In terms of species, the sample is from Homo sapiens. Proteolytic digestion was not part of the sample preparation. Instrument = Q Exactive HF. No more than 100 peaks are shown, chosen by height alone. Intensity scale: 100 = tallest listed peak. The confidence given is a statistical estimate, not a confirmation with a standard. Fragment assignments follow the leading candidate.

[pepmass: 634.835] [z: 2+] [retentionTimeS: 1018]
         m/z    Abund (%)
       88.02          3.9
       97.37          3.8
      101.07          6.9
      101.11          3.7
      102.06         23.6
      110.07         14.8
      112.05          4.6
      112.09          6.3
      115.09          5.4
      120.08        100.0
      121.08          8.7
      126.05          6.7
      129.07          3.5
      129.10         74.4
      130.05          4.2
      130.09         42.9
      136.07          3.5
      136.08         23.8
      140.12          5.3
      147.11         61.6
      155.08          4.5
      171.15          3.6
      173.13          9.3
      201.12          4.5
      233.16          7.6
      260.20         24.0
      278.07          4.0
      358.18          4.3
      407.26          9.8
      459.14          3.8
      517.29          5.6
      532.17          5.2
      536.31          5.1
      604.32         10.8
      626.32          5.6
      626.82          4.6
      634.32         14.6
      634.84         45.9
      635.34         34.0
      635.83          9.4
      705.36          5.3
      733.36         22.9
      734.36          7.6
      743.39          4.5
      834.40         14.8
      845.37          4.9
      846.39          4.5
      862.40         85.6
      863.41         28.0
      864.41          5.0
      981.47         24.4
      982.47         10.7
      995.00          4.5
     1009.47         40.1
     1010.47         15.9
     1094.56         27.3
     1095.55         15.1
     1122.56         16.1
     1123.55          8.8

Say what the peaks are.
147.11 → y1 +K
260.20 → y2 +L
407.26 → y3 +F
517.29 → b4
604.32 → b5 +S
733.36 → b6 +E
862.40 → b7 +E
1009.47 → b8 +F
1122.56 → b9 +L
129.10 → y1-H2O
130.09 → y1-NH3
358.18 → b6-H2O++
845.37 → b7-NH3
705.36 → a6
834.40 → a7
981.47 → a8
1094.56 → a9
626.32 → parent-NH3++
634.84 → parent++
101.11 → imm K
102.06 → imm E
112.09 → imm R-NH3
120.08 → imm F
121.08 → imm F isotope
626.82 → parent-NH3++ isotope
635.34 → parent++ isotope
635.83 → parent++ 2nd isotope
734.36 → b6 isotope
846.39 → b7-NH3 isotope
863.41 → b7 isotope
864.41 → b7 2nd isotope
982.47 → a8 isotope
1010.47 → b8 isotope
1095.55 → a9 isotope
1123.55 → b9 isotope

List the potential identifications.
RVFNSEEFLK
Posterior probability: 0.99